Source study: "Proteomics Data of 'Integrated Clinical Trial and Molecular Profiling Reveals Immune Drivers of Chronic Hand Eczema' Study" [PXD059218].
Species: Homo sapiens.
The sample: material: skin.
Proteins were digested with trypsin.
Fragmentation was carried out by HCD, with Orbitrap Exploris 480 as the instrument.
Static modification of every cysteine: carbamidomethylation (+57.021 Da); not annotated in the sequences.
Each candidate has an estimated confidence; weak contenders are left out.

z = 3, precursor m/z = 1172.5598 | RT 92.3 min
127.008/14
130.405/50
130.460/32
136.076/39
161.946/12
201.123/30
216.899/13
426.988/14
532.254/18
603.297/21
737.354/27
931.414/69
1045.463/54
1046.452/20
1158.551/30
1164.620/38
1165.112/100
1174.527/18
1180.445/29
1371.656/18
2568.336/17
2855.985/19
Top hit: TVVPADNSCLFTSVYYVVEGGVLNPACAPEMR
Posterior probability: 0.60
Also possible: n/a
Ions assigned: 532.25 = y(4) | 603.30 = y(5) | 931.41 = y(8) | 1045.46 = y(9) | 1158.55 = y(10) | 1371.66 = y(13) | 201.12 = b(2) | 136.08 = imm(Y)